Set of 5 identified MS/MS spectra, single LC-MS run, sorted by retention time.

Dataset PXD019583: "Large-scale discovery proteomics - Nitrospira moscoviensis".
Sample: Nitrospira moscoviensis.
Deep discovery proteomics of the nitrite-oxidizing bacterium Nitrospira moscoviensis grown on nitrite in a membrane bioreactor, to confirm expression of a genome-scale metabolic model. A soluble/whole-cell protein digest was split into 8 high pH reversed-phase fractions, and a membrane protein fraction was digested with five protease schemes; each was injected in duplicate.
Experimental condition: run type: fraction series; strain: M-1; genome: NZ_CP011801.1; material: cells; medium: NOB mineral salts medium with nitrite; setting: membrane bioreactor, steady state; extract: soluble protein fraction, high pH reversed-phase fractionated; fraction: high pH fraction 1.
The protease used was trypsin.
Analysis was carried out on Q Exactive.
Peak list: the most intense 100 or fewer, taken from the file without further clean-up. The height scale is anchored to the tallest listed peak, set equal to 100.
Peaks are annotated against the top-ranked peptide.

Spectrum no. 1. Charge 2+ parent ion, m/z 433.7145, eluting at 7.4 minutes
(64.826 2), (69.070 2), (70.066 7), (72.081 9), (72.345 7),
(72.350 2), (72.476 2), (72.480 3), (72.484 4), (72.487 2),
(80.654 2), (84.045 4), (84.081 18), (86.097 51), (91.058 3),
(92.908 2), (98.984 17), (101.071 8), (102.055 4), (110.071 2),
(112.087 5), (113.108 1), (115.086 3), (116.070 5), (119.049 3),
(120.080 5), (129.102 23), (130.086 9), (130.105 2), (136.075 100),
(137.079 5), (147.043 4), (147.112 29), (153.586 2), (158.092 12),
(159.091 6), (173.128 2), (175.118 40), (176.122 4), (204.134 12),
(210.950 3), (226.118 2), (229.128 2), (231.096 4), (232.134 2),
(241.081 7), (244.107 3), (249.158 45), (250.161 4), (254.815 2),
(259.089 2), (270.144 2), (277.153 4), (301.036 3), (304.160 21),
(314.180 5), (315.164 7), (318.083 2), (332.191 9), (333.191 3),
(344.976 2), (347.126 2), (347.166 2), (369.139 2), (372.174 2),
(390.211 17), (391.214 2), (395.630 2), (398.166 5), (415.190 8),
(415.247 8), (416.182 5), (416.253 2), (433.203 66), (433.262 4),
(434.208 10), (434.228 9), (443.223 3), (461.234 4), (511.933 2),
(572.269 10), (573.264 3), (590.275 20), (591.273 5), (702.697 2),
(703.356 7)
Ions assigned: 84.045 is imm. E-H2O, 84.081 is imm. K-NH3, 86.097 is imm. L/I, 101.071 is imm. Q, 102.055 is imm. E, 129.102 is y(1)-H2O, 130.086 is y(1)-NH3, 130.105 is y(1)-H2O isotope, 136.075 is imm. Y, 137.079 is imm. Y isotope, 147.112 is y(1), 204.134 is y(2), 231.096 is internal EE-CO, 241.081 is internal EE-H2O, 249.158 is a(2), 250.161 is a(2) isotope, 259.089 is internal EE, 277.153 is b(2), 314.180 is y(3)-H2O, 315.164 is y(3)-NH3, 332.191 is y(3), 333.191 is y(3) isotope, 372.174 is internal IEE, 443.223 is y(4)-H2O, 461.234 is y(4), 572.269 is y(5)-H2O, 590.275 is y(5), 703.356 is y(6)
Interpretation: YIEEQGK
Conf.: 99%
Alternatives: none found

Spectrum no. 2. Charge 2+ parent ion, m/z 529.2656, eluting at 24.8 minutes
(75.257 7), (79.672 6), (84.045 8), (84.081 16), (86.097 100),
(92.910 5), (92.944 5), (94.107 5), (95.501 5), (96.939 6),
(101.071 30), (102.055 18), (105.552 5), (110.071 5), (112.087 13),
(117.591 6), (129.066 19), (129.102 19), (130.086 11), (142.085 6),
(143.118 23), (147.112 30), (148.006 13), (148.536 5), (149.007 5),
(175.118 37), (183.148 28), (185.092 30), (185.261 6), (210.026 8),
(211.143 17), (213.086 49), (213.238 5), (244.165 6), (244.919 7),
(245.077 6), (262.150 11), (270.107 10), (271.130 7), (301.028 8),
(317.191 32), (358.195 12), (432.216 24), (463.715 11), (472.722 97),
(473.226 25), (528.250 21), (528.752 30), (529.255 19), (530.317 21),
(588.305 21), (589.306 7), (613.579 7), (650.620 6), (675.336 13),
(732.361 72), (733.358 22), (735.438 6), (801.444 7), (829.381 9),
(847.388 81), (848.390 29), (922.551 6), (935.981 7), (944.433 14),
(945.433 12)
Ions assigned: 86.097 is imm. L/I, 112.087 is imm. R-NH3, 175.118 is y(1), 183.148 is a(2), 185.092 is internal PD-CO, 211.143 is b(2), 213.086 is internal PD, 270.107 is internal PDG, 317.191 is y(3), 432.216 is y(4), 463.715 is y(10)-H2O++, 472.722 is y(10)++, 473.226 is y(10)++ isotope, 588.305 is y(6), 589.306 is y(6) isotope, 675.336 is y(7), 732.361 is y(8), 733.358 is y(8) isotope, 829.381 is y(9)-H2O, 847.388 is y(9), 848.390 is y(9) isotope, 944.433 is y(10), 945.433 is y(10) isotope
Interpretation: LPDGSGVDAAR
Conf.: 99%
Alternatives: none found

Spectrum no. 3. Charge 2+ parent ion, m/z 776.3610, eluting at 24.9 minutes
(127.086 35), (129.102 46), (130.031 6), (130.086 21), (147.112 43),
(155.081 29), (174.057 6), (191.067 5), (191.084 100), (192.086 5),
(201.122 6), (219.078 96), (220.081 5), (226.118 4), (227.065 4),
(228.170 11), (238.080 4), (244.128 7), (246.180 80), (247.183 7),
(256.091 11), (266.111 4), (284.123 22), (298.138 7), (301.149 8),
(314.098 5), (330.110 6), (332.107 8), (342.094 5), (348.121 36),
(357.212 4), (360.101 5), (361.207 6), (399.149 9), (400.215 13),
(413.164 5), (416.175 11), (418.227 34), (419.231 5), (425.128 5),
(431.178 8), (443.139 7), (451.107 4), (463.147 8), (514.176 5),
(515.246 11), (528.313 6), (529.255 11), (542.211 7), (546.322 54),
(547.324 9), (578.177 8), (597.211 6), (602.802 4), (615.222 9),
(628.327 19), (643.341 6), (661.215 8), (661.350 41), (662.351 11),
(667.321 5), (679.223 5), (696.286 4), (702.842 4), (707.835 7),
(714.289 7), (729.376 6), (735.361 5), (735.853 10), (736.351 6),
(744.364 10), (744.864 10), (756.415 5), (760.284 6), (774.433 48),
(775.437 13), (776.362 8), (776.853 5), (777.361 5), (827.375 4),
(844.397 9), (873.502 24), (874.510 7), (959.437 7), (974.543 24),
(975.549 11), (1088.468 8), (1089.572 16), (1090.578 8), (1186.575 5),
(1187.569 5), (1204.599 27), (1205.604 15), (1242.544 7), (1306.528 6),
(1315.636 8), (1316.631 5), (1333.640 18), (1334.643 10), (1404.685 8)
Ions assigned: 129.102 is y(1)-H2O, 130.086 is y(1)-NH3, 147.112 is y(1), 155.081 is b(2)-CH4SO, 191.084 is a(2), 192.086 is a(2) isotope, 201.122 is internal TV, 219.078 is b(2), 220.081 is b(2) isotope, 228.170 is y(2)-H2O, 244.128 is internal DK, 246.180 is y(2), 247.183 is y(2) isotope, 284.123 is b(3)-CH4SO, 301.149 is internal DKG, 314.098 is internal DDT-H2O, 330.110 is b(3)-H2O, 332.107 is internal DDT, 342.094 is internal EDD-H2O, 348.121 is b(3), 357.212 is internal IDK, 360.101 is internal EDD, 361.207 is y(3), 399.149 is b(4)-CH4SO, 400.215 is y(4)-H2O, 416.175 is internal DKGD, 418.227 is y(4), 419.231 is y(4) isotope, 431.178 is internal DDTV, 463.147 is b(4), 514.176 is b(5)-CH4SO, 528.313 is y(5)-H2O, 546.322 is y(5), 547.324 is y(5) isotope, 578.177 is b(5), 602.802 is y(11)++, 615.222 is b(6)-CH4SO, 643.341 is y(6)-H2O, 661.215 is b(6)-H2O, 661.350 is y(6), 662.351 is y(6) isotope, 667.321 is y(12)++, 679.223 is b(6), 702.842 is y(13)++, 714.289 is b(7)-CH4SO, 744.364 is precursor-CH4SO++, 744.864 is precursor-CH4SO++ isotope, 756.415 is y(7)-H2O, 760.284 is b(7)-H2O, 774.433 is y(7), 775.437 is y(7) isotope, 776.362 is precursor++, 827.375 is b(8)-CH4SO, 873.502 is y(8), 874.510 is y(8) isotope, 974.543 is y(9), 975.549 is y(9) isotope, 1089.572 is y(10), 1090.578 is y(10) isotope, 1187.569 is y(11)-NH3, 1204.599 is y(11), 1205.604 is y(11) isotope, 1242.544 is b(12)-CH4SO, 1306.528 is b(12), 1315.636 is y(12)-H2O, 1316.631 is y(12)-H2O isotope, 1333.640 is y(12), 1334.643 is y(12) isotope, 1404.685 is y(13)
Interpretation: M[Oxidation]AEDDTVIDKGDVK
Conf.: 99%
Alternatives: none found

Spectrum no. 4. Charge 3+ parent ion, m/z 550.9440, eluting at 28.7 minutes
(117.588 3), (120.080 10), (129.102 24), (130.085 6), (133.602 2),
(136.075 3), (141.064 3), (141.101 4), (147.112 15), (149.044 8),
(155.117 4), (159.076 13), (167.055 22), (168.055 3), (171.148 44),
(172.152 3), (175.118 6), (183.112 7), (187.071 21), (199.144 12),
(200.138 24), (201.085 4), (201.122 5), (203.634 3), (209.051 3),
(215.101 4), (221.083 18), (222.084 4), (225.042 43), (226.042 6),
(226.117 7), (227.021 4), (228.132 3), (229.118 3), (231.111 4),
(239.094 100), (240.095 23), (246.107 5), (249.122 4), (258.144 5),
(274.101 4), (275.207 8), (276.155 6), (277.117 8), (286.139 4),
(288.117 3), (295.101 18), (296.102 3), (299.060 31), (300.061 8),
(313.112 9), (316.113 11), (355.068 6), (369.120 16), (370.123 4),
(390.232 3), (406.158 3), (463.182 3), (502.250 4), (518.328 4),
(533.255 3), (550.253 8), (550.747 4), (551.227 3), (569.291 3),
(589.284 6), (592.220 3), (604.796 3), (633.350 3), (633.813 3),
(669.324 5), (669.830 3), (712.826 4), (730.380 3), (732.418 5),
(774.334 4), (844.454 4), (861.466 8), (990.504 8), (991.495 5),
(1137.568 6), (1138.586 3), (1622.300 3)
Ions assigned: 120.080 is imm. F, 129.102 is y(1)-H2O, 130.085 is y(1)-NH3, 147.112 is y(1), 171.148 is a(2), 172.152 is a(2) isotope, 199.144 is b(2), 275.207 is y(2), 286.139 is internal VDA, 316.113 is internal DAE, 390.232 is y(3), 406.158 is internal EFE, 463.182 is internal DAEF, 518.328 is y(4), 569.291 is y(9)++, 633.350 is y(5), 633.813 is y(10)++, 669.324 is y(11)++, 669.830 is y(11)++ isotope, 732.418 is y(6), 844.454 is y(7)-NH3, 861.466 is y(7), 990.504 is y(8), 1137.568 is y(9)
Interpretation: VVDAEFEEVDKDKK
Conf.: 99%
Alternatives: none found

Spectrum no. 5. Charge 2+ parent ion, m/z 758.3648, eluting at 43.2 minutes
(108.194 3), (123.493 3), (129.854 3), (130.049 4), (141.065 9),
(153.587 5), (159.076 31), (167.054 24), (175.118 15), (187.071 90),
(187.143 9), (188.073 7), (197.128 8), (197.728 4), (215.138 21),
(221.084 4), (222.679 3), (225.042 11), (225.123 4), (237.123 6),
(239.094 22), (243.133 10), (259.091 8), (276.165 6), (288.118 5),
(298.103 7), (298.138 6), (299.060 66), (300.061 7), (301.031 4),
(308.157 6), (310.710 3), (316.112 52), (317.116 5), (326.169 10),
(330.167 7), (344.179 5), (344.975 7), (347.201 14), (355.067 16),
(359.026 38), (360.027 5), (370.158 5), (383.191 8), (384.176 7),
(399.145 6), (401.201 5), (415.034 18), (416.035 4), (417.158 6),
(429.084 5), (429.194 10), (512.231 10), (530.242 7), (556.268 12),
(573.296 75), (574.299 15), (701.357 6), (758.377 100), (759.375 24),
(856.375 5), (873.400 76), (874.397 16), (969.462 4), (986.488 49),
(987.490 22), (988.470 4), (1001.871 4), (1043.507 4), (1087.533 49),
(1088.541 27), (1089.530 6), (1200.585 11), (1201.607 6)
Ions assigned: 159.076 is a(2), 175.118 is y(1), 187.071 is b(2), 187.143 is internal LT-CO, 188.073 is b(2) isotope, 197.128 is internal LT-H2O, 215.138 is internal LT, 225.123 is internal EL-H2O, 243.133 is internal EL, 259.091 is internal EE, 276.165 is y(2), 288.118 is a(3), 298.103 is b(3)-H2O, 298.138 is internal PEA, 316.112 is b(3), 317.116 is b(3) isotope, 326.169 is internal ELT-H2O, 344.179 is internal ELT, 347.201 is y(3), 401.201 is a(4), 429.194 is b(4), 512.231 is b(5)-H2O, 530.242 is b(5), 556.268 is y(5)-NH3, 573.296 is y(5), 574.299 is y(5) isotope, 701.357 is y(6), 856.375 is y(8)-NH3, 873.400 is y(8), 874.397 is y(8) isotope, 969.462 is y(9)-NH3, 986.488 is y(9), 987.490 is y(9) isotope, 1087.533 is y(10), 1088.541 is y(10) isotope
Interpretation: GEELTLDGQPEATR
Conf.: 99%
Alternatives: none found